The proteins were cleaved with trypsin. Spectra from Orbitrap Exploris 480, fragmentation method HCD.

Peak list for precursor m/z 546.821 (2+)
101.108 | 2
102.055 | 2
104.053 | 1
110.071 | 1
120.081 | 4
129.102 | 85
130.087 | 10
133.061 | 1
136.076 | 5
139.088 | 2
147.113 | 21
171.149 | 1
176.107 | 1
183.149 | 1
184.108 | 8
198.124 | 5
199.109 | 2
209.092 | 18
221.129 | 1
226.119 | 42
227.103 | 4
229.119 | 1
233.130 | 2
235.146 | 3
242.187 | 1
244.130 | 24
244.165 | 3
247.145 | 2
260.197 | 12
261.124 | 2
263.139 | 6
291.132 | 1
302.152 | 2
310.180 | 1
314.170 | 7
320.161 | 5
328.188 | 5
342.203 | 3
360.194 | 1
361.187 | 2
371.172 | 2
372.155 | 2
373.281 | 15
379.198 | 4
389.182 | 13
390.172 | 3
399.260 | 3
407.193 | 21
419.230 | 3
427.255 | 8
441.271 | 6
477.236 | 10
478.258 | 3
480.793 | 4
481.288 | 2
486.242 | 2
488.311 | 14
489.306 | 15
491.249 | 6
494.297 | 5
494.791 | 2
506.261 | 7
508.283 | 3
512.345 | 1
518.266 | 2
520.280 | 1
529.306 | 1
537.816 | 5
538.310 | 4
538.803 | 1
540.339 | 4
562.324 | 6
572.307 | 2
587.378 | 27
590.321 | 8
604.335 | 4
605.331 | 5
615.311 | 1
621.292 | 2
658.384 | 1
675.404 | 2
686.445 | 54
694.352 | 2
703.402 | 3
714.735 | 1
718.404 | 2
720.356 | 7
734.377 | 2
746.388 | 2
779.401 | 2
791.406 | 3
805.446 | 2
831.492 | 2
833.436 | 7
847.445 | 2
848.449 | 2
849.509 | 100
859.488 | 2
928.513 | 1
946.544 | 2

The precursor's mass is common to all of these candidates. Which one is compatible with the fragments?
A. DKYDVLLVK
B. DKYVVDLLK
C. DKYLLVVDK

The peptide is DKYVVDLLK (B).

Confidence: secure
Assigned peaks: 147.113 y1 | 260.197 y2 | 373.281 y3 | 488.311 y4 | 587.378 y5 | 686.445 y6 | 849.509 y7 | 489.306 y8^2 | 244.130 b2 | 407.193 b3 | 506.261 b4 | 605.331 b5 | 720.356 b6 | 833.436 b7 | 129.102 y1-H2O | 130.087 y1-NH3 | 242.187 y2-H2O | 831.492 y7-H2O | 480.793 y8-NH3^2 | 226.119 b2-H2O | 227.103 b2-NH3 | 389.182 b3-H2O | 928.513 b8-H2O | 379.198 a3 | 805.446 a7 | 537.816 parent-H2O^2 | 538.310 parent-NH3^2 | 229.119 DL internal | 235.146 YV-CO internal | 263.139 YV internal | 314.170 VVD internal | 328.188 VDL internal | 342.203 DLL internal | 427.255 VVDL internal | 441.271 VDLL internal | 477.236 YVVD internal | 101.108 imm(K) | 136.076 imm(Y)